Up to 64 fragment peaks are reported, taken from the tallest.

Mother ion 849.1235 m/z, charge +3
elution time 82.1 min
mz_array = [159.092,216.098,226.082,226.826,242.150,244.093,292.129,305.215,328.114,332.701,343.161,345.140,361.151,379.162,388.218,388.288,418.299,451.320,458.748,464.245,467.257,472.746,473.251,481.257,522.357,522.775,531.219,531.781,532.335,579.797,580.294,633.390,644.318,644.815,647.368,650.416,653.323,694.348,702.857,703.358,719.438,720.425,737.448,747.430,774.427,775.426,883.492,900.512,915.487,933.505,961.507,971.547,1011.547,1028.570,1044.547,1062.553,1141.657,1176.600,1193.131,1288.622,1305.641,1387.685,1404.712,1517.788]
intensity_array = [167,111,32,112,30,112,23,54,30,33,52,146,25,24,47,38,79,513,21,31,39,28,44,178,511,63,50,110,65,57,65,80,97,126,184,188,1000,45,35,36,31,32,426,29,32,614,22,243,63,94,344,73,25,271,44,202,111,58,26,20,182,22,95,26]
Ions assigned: 451.320 y1+ +K(+304.21), 522.357 y2+ +A, 650.416 y3+ +Q, 737.448 y4+ +S, 900.512 y5+ +Y, 971.547 y6+ +A, 1028.570 y7+ +G, 1141.657 y8+ +I, 418.299 b1+ +(+304.21)-L, 647.368 b3+ +ND, 775.426 b4+ +Q, 961.507 b5+ +W, 1062.553 b6+ +T, 1176.600 b7+ +N, 1305.641 b8+ +E, 1404.712 b9+ +V, 1517.788 b10+ +I, 633.390 y3-NH3+, 719.438 y4-H2O+, 720.425 y4-NH3+, 883.492 y5-NH3+, 1011.547 y7-NH3+, 1044.547 b6-H2O+, 1288.622 b8-NH3+, 1387.685 b9-NH3+, 747.430 a4+, 216.098 int(TN), 242.150 int(IGA), 244.093 int(DQ), 292.129 int(GAY), 343.161 int(NEV), 345.140 int(TNE), 361.151 int(YSQ-H2O), 379.162 int(YSQ), 531.219 int(DQWT), 159.092 imm. W, 305.215 tag ion
Putative peptide: (+304.21)-LNDQWTNEVIGAYSQAK(+304.21)
Probability correct: 0.99
Alternative assignments: none
PTMs: a TMTpro tag on the N-terminus and a TMTpro tag on K17; Chemical formula: C101[13C]14H179N25[15N]4O35; Matched intensity: 67%; Backbone bonds with an ion: 15 of 16; Taxon: Bdellovibrio bacteriovorus; Neutral mass: 2544.349 Da

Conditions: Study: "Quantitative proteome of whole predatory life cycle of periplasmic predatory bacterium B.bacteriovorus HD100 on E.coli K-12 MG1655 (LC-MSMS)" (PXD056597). organism=Bdellovibrio bacteriovorus HD100. Sample details: strain: HD100 and K-12 MG1655; material: cell pellet; genotype: wild type; medium: Ca/HEPES buffer. Proteins were digested with trypsin. Instrument = Orbitrap Fusion Lumos.